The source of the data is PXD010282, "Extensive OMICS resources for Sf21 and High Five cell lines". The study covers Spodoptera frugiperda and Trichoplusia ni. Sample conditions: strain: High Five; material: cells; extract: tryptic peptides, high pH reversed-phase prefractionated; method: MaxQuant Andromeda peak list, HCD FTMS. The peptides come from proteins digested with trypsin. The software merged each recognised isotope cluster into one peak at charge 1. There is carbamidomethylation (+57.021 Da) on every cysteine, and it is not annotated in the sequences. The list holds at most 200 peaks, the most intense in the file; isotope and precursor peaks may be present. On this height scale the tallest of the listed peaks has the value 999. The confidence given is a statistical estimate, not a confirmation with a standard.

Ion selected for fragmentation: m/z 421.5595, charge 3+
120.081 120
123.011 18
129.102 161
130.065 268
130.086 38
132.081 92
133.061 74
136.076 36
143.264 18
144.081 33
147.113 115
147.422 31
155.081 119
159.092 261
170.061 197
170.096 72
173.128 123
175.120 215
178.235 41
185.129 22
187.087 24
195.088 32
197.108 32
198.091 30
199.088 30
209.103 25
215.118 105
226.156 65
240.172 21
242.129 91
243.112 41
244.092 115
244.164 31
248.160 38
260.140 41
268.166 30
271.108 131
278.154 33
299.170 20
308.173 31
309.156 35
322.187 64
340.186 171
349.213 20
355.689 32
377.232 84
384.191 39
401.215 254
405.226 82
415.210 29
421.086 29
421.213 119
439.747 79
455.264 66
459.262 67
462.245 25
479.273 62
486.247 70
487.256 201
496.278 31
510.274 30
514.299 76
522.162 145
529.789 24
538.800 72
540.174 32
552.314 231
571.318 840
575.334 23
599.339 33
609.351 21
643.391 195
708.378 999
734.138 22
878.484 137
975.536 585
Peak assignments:
- 175.120: y1 +R
- 401.215: y3 +PE
- 514.299: y4 +L
- 571.318: y5 +G
- 708.378: y6 +H
- 878.484: y8 +GL
- 439.747: y8^2+
- 975.536: y9 +P
- 538.800: y10^2+ +T
- 384.191: y3-NH3
- 529.789: y10-H2O^2+
- 260.140: a2
- 155.081: internal-PG
- 195.088: internal-HG
- 268.166: internal-PGL
- 308.173: internal-GLH
- 340.186: internal-LPE
- 405.226: internal-PGLH
- 462.245: internal-PGLHG
- 575.334: internal-PGLHGL
- 159.092: W immonium
Call: WTPGLHGLPER - firm, 99%
Modifications: none; Elemental formula: C58H87N17O15; Calculated monoisotopic mass: 1261.6568 Da; Precursor mass error: -0.1 ppm; Bonds covered: 8 of 10; Observed mass: 1261.657 Da; Stretches of unproven order: G4-L5, P9-E10